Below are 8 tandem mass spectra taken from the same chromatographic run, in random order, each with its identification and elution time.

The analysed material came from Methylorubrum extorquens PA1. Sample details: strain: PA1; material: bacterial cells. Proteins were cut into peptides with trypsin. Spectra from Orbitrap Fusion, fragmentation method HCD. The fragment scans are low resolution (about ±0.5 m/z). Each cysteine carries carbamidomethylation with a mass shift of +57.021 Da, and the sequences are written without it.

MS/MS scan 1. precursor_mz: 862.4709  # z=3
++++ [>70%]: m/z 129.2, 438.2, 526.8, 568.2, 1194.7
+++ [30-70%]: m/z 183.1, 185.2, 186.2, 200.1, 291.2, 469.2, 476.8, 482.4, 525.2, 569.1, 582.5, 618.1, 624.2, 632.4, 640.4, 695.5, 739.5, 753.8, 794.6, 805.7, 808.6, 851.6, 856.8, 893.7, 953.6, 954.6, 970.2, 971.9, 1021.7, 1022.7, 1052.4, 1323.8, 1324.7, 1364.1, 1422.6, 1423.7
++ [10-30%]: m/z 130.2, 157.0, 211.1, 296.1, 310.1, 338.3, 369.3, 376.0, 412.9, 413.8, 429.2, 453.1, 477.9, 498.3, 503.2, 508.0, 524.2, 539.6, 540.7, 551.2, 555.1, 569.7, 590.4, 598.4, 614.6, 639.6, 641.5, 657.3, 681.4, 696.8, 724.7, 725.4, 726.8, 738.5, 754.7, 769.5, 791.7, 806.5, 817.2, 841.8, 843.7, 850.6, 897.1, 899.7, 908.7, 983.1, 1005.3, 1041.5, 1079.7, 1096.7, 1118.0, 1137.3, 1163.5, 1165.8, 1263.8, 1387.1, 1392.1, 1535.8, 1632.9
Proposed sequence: AKLVLKDGQPIVEDGEVVAWFSGK
Chance of being right: 99%
Also possible: none
Fragment annotation:
m/z 129.2: y1-H2O
m/z 200.1: b2
m/z 291.2: y3
m/z 438.2: y4
m/z 582.5: b11++
m/z 632.4: b12++
m/z 695.5: y6
m/z 696.8: b13++
m/z 753.8: b14++
m/z 794.6: y7
m/z 817.2: y15++
m/z 856.8: prec-H2O+++
m/z 893.7: y8
m/z 953.6: b9
m/z 954.6: b9 M+1
m/z 1079.7: y10
m/z 1137.3: y21++
m/z 1194.7: y11
m/z 1323.8: y12
m/z 1324.7: y12 M+1
m/z 1392.1: b13
m/z 1422.6: y13
m/z 1423.7: y13 M+1
m/z 1535.8: y14
m/z 1632.9: y15
Retention time: 74.9 min

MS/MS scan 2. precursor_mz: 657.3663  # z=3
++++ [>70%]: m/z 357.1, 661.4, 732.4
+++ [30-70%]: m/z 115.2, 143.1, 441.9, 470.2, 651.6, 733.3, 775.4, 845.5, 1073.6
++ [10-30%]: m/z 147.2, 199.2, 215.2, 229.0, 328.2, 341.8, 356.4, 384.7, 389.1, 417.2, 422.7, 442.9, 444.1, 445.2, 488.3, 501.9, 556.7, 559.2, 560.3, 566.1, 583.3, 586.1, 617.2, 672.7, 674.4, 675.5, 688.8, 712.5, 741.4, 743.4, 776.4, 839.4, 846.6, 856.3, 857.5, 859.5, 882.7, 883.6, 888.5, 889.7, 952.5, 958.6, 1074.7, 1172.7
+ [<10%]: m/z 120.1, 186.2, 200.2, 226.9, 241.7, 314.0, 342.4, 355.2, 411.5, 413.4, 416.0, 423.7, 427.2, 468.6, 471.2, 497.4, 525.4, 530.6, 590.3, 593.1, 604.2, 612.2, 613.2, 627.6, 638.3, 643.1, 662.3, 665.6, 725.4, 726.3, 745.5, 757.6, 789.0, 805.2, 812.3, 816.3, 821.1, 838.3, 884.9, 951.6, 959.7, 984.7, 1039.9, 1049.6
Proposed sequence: LDINTEGLLLLTNDGGLAK
Chance of being right: 99%
Also possible: none
Fragment annotation:
m/z 115.2: b2++
m/z 147.2: y1
m/z 229.0: b2
m/z 427.2: y5-H2O
m/z 445.2: y5
m/z 560.3: y6
m/z 643.1: y13++
m/z 651.6: prec-H2O+++
m/z 674.4: y7
m/z 725.4: b7-H2O
m/z 726.3: b7-NH3
m/z 743.4: b7
m/z 775.4: y8
m/z 776.4: y8 M+1
m/z 839.4: b8-NH3
m/z 856.3: b8
m/z 857.5: b8 M+1
m/z 888.5: y9
Retention time: 99.2 min

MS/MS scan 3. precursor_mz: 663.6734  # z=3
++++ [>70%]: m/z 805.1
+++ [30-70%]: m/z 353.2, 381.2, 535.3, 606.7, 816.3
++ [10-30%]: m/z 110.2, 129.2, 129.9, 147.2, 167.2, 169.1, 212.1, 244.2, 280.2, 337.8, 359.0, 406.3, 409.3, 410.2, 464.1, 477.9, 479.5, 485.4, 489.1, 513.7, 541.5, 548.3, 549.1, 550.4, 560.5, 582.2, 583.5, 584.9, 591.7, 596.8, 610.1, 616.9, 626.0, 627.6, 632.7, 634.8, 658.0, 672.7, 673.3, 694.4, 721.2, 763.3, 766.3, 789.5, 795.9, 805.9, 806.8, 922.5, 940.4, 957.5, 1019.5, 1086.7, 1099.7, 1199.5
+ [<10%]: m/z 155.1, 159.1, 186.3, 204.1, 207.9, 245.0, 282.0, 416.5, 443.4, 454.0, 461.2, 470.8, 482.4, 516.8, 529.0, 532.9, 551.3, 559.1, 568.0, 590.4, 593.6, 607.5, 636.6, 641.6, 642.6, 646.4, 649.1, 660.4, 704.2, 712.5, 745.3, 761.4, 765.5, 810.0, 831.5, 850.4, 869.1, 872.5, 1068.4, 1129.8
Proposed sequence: DAGHPALKLEGDSDSHIVK
Chance of being right: 99%
Also possible: none
Fragment annotation:
m/z 110.2: immonium H
m/z 129.2: y1-H2O
m/z 147.2: y1
m/z 159.1: a2
m/z 169.1: b2-H2O
m/z 244.2: b3
m/z 353.2: a4
m/z 381.2: b4
m/z 479.5: y9++
m/z 516.8: b10++
m/z 583.5: y5
m/z 646.4: b13++
m/z 658.0: prec-H2O+++
m/z 704.2: b14++
m/z 721.2: y13++
m/z 805.1: y15++
m/z 816.3: b16++
m/z 872.5: b17++
m/z 957.5: y9
Retention time: 32.4 min

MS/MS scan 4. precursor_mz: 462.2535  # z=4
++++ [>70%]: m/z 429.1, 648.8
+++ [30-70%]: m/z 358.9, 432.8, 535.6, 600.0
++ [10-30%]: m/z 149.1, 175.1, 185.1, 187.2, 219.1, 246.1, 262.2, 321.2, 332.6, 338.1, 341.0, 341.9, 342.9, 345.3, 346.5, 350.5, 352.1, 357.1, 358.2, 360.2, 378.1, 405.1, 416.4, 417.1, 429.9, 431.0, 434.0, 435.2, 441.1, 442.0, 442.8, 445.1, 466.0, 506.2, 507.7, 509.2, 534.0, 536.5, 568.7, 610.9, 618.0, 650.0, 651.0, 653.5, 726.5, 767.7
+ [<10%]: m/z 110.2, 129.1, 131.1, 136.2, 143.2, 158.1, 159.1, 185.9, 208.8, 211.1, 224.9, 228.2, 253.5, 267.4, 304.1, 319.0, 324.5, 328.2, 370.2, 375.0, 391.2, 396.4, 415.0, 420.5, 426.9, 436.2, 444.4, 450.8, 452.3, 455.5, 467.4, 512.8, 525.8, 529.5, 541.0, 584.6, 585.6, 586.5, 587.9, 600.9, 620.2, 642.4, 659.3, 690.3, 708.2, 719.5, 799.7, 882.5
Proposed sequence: QEHGVPEDRIVGLAVAR
Chance of being right: 99%
Also possible: none
Fragment annotation:
m/z 110.2: immonium H
m/z 175.1: y1
m/z 228.2: y2-H2O
m/z 246.1: y2
m/z 328.2: y3-NH3
m/z 345.3: y3
m/z 416.4: y4
m/z 432.8: y12+++
m/z 452.3: b4
m/z 529.5: y5
m/z 535.6: y10++
m/z 600.0: y11++
m/z 648.8: y12++
m/z 726.5: y14++
Retention time: 44.9 min

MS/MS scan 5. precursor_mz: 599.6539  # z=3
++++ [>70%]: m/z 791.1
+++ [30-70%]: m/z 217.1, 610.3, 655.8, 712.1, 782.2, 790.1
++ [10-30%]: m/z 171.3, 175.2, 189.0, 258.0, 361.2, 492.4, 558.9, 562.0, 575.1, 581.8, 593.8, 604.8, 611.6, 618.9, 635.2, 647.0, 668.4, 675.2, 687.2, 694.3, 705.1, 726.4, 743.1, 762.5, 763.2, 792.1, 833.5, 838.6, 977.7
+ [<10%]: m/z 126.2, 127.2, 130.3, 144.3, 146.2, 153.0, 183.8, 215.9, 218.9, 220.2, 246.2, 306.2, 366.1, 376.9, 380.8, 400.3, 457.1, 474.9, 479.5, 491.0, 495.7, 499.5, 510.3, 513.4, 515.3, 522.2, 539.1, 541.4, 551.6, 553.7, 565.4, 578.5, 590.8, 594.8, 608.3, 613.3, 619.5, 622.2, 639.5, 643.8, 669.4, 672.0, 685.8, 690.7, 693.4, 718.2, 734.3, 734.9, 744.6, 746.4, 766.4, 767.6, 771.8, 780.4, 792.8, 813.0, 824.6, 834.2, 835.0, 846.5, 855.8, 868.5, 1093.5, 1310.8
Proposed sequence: SEGTIDTGQKGIAGHVVK
Chance of being right: 98%
Also possible: none
Fragment annotation:
m/z 189.0: a2
m/z 217.1: b2
m/z 246.2: y2
m/z 539.1: y5 or y11-NH3++
m/z 593.8: prec-H2O+++
m/z 610.3: y6
m/z 655.8: y13++
m/z 712.1: y14++
m/z 762.5: y15++ or y8-H2O
m/z 780.4: y8
m/z 791.1: y16++
m/z 1093.5: y11
Retention time: 26.4 min

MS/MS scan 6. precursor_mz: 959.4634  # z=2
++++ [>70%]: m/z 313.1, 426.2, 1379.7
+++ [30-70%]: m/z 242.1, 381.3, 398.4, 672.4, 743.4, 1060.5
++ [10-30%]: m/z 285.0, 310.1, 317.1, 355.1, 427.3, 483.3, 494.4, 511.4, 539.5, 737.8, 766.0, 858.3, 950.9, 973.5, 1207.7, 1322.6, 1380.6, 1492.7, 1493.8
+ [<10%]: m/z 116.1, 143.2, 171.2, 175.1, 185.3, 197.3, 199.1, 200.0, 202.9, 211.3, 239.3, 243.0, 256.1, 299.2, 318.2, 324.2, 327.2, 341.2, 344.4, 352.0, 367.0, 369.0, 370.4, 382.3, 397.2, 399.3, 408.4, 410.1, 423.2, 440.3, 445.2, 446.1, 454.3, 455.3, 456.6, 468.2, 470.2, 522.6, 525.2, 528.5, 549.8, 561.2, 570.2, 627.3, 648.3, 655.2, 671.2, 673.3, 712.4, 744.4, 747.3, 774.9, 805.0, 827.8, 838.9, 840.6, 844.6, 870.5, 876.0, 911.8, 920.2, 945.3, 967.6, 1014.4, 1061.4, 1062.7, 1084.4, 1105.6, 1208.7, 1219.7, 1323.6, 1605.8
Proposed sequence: GLAALIGDFSDDAPEEAAR
Chance of being right: 99%
Also possible: none
Fragment annotation:
m/z 143.2: a2
m/z 171.2: b2
m/z 175.1: y1
m/z 242.1: b3
m/z 299.2: y3-H2O
m/z 313.1: b4
m/z 317.1: y3
m/z 398.4: a5
m/z 408.4: b5-H2O
m/z 426.2: b5
m/z 427.3: b5 M+1
m/z 511.4: a6
m/z 539.5: b6
m/z 672.4: y6
m/z 673.3: y6 M+1
m/z 737.8: y14-H2O++
m/z 743.4: y7
m/z 744.4: y7 M+1
m/z 747.3: y14++
m/z 858.3: y8
m/z 973.5: y9
m/z 1060.5: y10
m/z 1061.4: y10 M+1
m/z 1207.7: y11
m/z 1208.7: y11 M+1
m/z 1322.6: y12
m/z 1323.6: y12 M+1
m/z 1379.7: y13
m/z 1380.6: y13 M+1
m/z 1492.7: y14
m/z 1493.8: y14 M+1
m/z 1605.8: y15
Retention time: 87.2 min

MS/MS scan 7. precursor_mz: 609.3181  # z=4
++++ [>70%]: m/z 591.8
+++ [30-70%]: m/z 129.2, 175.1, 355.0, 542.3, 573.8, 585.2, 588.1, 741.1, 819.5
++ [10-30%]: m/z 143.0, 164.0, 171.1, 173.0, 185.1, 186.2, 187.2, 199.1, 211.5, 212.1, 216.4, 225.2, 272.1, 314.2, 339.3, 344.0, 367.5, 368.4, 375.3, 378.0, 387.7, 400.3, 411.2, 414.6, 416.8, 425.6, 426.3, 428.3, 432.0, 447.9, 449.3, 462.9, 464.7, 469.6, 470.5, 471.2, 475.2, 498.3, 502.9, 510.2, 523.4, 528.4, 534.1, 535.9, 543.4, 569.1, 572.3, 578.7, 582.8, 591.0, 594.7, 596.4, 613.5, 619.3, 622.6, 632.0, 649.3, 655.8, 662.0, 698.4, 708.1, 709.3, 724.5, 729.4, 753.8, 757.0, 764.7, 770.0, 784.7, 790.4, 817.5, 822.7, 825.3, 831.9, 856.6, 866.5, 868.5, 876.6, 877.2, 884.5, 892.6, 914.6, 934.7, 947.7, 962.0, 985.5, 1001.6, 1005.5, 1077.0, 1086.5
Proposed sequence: AAKELGIATVAVHSTADADAMHVR
Chance of being right: 99%
Also possible: none
Fragment annotation:
m/z 143.0: b2
m/z 175.1: y1
m/z 400.3: y7++ or b4
m/z 411.2: y3
m/z 428.3: b9++
m/z 542.3: y4
m/z 655.8: y12++
m/z 741.1: y14++
m/z 790.4: y15++
m/z 876.6: y17++
m/z 985.5: y9
m/z 1086.5: y10
Retention time: 46.6 min

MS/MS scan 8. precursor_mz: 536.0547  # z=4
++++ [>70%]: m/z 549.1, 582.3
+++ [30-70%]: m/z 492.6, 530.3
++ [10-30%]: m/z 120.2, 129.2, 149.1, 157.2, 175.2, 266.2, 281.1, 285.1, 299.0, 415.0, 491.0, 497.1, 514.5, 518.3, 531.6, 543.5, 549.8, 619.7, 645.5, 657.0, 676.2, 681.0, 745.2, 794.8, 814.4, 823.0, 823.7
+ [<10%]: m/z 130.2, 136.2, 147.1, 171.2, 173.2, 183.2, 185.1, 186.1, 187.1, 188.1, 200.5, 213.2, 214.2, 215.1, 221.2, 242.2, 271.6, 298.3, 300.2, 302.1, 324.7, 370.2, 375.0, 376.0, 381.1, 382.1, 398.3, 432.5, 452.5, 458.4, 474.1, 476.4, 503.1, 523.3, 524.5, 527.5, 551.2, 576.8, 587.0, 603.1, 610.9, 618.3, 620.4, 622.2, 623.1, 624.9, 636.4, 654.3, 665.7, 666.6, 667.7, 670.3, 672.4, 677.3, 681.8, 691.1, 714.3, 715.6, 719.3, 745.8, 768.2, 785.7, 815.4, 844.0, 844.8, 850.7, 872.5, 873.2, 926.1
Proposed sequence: VGQIVGVQANLRYPDSIRR
Chance of being right: 99%
Also possible: none
Fragment annotation:
m/z 129.2: a2
m/z 157.2: b2 or y1-H2O
m/z 175.2: y1
m/z 266.2: y4++
m/z 285.1: b3
m/z 398.3: b4
m/z 497.1: b5 or y12+++
m/z 530.3: y13+++
m/z 549.1: y14+++
m/z 582.3: y15+++
m/z 619.7: y16+++
m/z 636.4: y10-H2O++ or b7-NH3
m/z 645.5: y10++
m/z 681.0: y11++
m/z 745.2: y12++
m/z 794.8: y13++
m/z 823.0: y14++
m/z 872.5: y15++
Retention time: 50.1 min